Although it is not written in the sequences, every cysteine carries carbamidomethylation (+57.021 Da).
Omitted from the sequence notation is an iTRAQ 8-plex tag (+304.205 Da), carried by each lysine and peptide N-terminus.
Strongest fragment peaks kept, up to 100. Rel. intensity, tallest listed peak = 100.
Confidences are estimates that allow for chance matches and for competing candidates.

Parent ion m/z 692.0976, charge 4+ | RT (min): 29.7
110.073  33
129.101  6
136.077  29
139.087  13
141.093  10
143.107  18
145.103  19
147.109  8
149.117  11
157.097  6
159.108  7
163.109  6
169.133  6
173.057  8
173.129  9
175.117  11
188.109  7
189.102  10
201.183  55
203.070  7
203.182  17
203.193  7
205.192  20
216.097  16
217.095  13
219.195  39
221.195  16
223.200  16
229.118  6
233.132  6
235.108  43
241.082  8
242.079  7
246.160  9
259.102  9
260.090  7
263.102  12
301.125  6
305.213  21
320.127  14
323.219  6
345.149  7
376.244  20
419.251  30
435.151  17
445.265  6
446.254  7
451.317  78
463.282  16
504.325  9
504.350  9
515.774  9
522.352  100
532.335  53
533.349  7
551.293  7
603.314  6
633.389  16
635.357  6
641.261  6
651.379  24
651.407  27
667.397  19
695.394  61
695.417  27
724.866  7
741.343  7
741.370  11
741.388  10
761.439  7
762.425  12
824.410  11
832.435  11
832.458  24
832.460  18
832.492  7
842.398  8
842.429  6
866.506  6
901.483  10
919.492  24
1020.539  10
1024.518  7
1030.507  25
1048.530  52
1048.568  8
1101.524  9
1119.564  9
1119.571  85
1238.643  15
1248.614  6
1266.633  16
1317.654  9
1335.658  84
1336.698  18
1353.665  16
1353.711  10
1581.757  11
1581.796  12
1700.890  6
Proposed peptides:
1. NLYHSEAFSINFGDSQEAK [probable]
Precursor error: -11.0 ppm | Intensity explained: 56% | Backbone bonds with an ion: 13 of 18 | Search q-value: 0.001 | From protein: Serpin domain-containing protein (SERPINA4, A0ABI7Y024) | Species: Felis catus | Order not fixed by the main ion series: I10-D14, S15-Q16
Peak labels: 522.352 is y2, 1119.571 is b7, 1335.658 is b9-H2O, 451.317 is y1, 695.394 is b3, 532.335 is b2, 1048.530 is b6, 235.108 is internal FS, 110.073 is immonium H, 419.251 is b1, 136.077 is immonium Y, 651.407 is y3, 1030.507 is b6-H2O, 919.492 is b5, 305.213 is tag ion, 667.397 is a3, 832.460 is b4, 216.097 is internal SQ, 633.389 is y3-H2O, 1353.665 is b9, 1266.633 is b8, 1238.643 is a8, 217.095 is internal FS-H2O, 762.425 is y4-NH3, 741.388 is y11-H2O^2+, 901.483 is b5-H2O, 1020.539 is y7-H2O, 504.350 is a2, 515.774 is b6-H2O^2+, 551.293 is b7-H2O^2+, 724.866 is b10-H2O^2+, 761.439 is y4-H2O, 301.125 is internal YH, 866.506 is y5, 1248.614 is b8-H2O

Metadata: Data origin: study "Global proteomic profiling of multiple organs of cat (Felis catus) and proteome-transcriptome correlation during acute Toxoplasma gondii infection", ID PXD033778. The sample originates from Felis catus. Sample conditions: time: 7 days post-infection. The proteins had been digested by trypsin. Which instrument? TripleTOF 5600.